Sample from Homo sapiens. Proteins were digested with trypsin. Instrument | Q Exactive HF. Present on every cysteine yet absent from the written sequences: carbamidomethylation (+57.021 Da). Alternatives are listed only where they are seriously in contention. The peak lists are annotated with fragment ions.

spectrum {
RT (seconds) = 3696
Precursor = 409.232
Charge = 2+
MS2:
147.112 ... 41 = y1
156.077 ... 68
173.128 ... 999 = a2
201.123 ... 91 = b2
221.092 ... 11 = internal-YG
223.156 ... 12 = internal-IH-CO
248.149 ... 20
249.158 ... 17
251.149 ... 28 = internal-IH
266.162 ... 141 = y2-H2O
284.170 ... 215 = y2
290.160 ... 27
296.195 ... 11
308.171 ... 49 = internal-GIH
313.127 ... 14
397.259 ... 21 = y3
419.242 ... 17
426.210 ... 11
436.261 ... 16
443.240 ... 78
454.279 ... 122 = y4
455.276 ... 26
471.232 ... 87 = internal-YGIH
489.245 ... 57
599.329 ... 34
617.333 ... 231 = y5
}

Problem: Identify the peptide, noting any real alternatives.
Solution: SLYGIHK (very high, 99%)